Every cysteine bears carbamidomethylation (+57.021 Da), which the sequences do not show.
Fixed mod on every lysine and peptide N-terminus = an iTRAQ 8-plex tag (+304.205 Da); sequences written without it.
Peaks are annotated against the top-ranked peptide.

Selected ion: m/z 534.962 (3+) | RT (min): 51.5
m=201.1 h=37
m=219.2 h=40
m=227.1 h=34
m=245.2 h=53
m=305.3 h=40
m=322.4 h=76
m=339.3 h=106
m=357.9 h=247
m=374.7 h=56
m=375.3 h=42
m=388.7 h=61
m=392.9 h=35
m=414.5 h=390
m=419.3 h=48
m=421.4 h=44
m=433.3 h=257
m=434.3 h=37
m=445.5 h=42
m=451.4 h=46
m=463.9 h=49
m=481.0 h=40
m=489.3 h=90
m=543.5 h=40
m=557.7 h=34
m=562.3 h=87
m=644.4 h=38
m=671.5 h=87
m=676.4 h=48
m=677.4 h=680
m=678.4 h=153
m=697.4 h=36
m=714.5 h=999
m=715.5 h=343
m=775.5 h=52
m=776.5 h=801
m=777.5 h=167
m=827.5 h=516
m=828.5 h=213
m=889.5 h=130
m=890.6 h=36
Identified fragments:
* 375.3 = y3 +LSR
* 489.3 = y4 +N
* 322.4 = y6 2+ +T[Dehydrated]A
* 714.5 = y7 +A
* 357.9 = y7 2+
* 827.5 = y8 +I
* 414.5 = y8 2+
* 463.9 = y9 2+ +V
* 433.3 = b1 +Q
* 562.3 = b2 +E
* 677.4 = b3 +D
* 339.3 = b3 2+
* 776.5 = b4 +V
* 889.5 = b5 +I
* 481.0 = b6 2+ +A
* 671.5 = b10 2+
* 697.4 = y7-NH3
* 434.3 = b1 iso1
* 678.4 = b3 iso1
* 715.5 = y7 iso1
* 777.5 = b4 iso1
* 828.5 = y8 iso1
* 890.6 = b5 iso1
Call: QEDVIAT[Dehydrated]ANLSR
Certainty: strong, 85%
Lower-ranked matches: other (very weak, 15%)
PTMs: dehydration on T7
Monoisotopic mass: 1601.8680 Da
Explained intensity: 88%
Backbone bonds with an ion: 9 of 11

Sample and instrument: Material from Rattus rattus was analysed. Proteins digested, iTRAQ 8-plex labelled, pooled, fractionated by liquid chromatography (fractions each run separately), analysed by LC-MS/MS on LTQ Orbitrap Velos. Experimental condition: material: INS-1E insulinoma cells; strain: INS-1E. The peptides result from digestion with trypsin. For these measurements the instrument was LTQ Orbitrap Velos and fragmentation was done by CID. Fragment m/z values are accurate only to about 0.5.